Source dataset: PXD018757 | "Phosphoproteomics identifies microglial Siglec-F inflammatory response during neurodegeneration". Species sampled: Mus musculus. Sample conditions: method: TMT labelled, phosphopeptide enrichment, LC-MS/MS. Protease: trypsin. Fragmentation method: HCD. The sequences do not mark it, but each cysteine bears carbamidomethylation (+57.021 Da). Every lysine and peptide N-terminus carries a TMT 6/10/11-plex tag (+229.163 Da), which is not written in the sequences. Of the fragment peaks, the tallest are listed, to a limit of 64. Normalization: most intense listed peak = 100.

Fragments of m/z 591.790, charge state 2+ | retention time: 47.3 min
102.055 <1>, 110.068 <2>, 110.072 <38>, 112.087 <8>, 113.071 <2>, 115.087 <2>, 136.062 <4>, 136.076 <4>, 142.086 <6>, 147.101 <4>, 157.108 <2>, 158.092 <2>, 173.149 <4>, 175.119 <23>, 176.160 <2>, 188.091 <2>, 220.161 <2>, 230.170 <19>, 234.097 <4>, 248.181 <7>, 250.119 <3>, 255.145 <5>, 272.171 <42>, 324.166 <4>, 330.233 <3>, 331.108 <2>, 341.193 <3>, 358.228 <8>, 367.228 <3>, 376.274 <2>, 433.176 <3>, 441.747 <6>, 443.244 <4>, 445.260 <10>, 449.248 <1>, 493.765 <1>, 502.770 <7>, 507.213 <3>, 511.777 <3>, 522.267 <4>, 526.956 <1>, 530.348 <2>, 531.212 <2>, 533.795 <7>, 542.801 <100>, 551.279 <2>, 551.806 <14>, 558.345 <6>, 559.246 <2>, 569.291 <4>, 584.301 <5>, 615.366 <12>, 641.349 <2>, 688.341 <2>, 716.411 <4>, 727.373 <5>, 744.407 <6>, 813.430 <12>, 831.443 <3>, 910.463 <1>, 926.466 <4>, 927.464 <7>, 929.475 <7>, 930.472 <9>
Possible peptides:
#1 QSLGES(ph)PR, probability 0.99
Formula: C43[13C]4H81N13[15N]O19P; Theoretical neutral mass: 1181.5645 Da; Bond coverage: 7 of 7; Organism: Mus musculus; Observed mass: 1181.565 Da
Marked peaks:
102.055,imm. E
112.087,imm. R-NH3
157.108,y1-H2O
158.092,y1-NH3
175.119,y1
230.170,tag ion
255.145,y2-NH3
272.171,y2
330.233,a1
341.193,y3-H3PO4
358.228,b1
445.260,b2
530.348,a3
542.801,prec-H3PO4++
558.345,b3
615.366,b4
716.411,a5
744.407,b5
813.430,b6-H3PO4